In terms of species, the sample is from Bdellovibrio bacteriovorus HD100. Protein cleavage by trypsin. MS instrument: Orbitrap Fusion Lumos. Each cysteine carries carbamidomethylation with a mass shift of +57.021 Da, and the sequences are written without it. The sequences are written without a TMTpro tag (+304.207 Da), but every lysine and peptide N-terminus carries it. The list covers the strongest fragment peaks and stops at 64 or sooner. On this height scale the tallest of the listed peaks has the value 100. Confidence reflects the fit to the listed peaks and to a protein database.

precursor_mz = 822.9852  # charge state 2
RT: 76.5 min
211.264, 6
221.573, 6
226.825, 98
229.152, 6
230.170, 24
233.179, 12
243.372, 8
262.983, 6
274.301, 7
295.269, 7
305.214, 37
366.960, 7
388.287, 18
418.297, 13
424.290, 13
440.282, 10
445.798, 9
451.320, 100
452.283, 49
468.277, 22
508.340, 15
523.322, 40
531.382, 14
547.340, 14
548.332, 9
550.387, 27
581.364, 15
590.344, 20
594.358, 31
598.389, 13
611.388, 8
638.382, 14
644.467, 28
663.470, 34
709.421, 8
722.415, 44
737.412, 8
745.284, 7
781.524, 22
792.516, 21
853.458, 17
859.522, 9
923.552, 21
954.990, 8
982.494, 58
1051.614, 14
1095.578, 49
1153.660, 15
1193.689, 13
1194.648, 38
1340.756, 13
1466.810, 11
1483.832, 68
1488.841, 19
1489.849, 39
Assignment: FAAQMELVK [0.99]
PTMs: only the fixed ones
Formula: C63[13C]14H127N13[15N]4O19S
Calculated monoisotopic mass: 1643.9566 Da
Mass error: -0.5 ppm
Bond coverage: 8 of 8
Protein match: Transporter (B9G79_14060, A0A1Z3NAW0)
Neutral mass: 1643.956 Da
Interpreted peaks: y1 = 451.320, b6 = 982.494, b1 = 452.283, b7 = 1095.578, b4 = 722.415, b2 = 523.322, b8 = 1194.648, tag ion = 305.214, y3 = 663.470, b3 = 594.358, y2 = 550.387, y4 = 792.516, y5 = 923.552, b5 = 853.458, y6 = 1051.614, y8 = 1193.689, a1 = 424.290